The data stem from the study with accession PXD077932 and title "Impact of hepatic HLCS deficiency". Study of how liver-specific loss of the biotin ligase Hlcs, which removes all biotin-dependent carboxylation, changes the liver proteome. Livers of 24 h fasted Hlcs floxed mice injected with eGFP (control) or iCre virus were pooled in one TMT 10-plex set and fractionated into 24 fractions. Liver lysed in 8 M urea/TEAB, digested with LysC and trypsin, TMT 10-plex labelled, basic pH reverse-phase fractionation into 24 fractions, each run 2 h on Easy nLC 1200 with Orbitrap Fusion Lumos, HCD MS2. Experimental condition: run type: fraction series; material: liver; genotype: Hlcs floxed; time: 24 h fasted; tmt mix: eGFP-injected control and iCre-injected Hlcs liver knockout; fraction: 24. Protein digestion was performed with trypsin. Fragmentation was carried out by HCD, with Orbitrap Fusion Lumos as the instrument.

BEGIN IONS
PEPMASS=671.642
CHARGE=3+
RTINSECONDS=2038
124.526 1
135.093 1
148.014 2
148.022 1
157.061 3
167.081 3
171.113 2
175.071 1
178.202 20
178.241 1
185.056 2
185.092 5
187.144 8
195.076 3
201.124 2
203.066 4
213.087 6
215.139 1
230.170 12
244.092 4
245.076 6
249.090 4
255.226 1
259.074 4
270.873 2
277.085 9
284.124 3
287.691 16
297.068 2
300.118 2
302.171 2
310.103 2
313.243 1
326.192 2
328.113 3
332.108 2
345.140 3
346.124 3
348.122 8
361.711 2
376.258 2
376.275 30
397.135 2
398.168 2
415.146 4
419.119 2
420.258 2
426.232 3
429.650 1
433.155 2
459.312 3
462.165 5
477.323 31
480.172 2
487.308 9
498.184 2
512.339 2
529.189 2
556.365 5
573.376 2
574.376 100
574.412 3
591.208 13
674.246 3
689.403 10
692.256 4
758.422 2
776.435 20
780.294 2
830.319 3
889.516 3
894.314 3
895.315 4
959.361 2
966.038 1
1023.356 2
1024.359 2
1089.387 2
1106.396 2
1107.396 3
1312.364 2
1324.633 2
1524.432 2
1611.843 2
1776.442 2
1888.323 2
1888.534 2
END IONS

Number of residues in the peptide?
Its length is 16 residues.

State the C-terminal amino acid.
Lysine, i.e. K.

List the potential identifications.
M(+15.99)EANETSDETISDPTK(+229.16)
Match probability: 0.99

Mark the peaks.
574.38 (y(3)), 477.32 (y(2)), 376.28 (y(1)), 776.44 (y(5)), 287.69 (y(3)++), 591.21 (b(5)), 230.17 (intact tag), 689.40 (y(4)), 277.09 (b(2)), 187.14 (int. TI-CO), 348.12 (b(3)), 213.09 (b(2)-CH4SO), 245.08 (int. DE), 462.17 (b(4)), 556.37 (y(3)-H2O), 244.09 (int. NE), 692.26 (b(6)), 203.07 (int. SD), 249.09 (a(2)), 259.07 (b(2)-H2O), 830.32 (b(8)-CH4SO), 345.14 (int. NET), 674.25 (b(6)-H2O), 894.31 (b(8)), 284.12 (b(3)-CH4SO), 459.31 (y(2)-H2O), 889.52 (y(6)), 346.12 (int. DET), 1107.40 (b(10)-H2O M+1), 328.11 (int. DET-H2O), 398.17 (b(4)-CH4SO), 1106.40 (b(10)-H2O), 302.17 (int. TIS), 758.42 (y(5)-H2O), 201.12 (int. IS), 1024.36 (b(9) M+1), 300.12 (int. SDP), 959.36 (b(9)-CH4SO), 185.06 (int. SD-H2O), 1023.36 (b(9)), 433.16 (int. ETSD), 332.11 (int. SDE), 215.14 (int. TI), 175.07 (int. SD-CO)

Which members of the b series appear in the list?
b2, b3, b4, b5, b6, b8 and b9.

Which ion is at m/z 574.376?
The m/z 574.376 peak is y(3), meaning the last 3 residues (PTK), charge 1+.

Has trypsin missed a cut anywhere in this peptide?
The peptide contains none.